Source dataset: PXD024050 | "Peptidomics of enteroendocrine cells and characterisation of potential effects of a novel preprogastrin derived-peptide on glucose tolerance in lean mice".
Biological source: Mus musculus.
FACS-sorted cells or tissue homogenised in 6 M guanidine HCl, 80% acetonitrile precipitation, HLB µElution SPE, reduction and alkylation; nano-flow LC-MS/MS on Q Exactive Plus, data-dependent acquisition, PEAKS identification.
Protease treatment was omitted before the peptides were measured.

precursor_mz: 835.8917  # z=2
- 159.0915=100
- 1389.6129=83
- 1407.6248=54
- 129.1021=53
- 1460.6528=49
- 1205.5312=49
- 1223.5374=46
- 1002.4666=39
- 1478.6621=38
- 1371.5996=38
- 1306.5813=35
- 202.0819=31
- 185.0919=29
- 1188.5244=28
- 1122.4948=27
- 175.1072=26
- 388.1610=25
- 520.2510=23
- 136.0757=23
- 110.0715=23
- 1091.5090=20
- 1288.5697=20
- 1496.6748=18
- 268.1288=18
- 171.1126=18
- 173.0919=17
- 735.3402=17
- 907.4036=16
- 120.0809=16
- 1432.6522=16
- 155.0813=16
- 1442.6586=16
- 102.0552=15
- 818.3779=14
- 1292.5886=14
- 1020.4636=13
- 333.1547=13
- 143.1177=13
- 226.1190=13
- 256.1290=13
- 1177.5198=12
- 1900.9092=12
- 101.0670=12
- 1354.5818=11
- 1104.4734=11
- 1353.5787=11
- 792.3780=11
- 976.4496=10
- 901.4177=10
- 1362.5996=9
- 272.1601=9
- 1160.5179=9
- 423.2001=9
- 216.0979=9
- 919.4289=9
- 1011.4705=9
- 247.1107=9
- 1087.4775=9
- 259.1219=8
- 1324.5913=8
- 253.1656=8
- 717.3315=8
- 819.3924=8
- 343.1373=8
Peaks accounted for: y2 175.1072, b2 202.0819, b3 388.1610, b7 792.3780, b8 907.4036, b10 1122.4948, b11 1223.5374, b12 1324.5913, b14 1496.6748, b11-H2O 1205.5312, b12-H2O 1306.5813, b13-H2O 1407.6248, b14-H2O 1478.6621, int. TAV 272.1601, int. GHLD 423.2001, int. PGHLD 520.2510, H immonium 110.0715, W immonium 159.0915
Proposed peptide: SNWPGHLDSQTTTAVG
Chance of being right: 99%
Mods: none
Theoretical neutral mass: 1669.7696 Da
Matched intensity: 40%
Cleavages seen: 8 of 15
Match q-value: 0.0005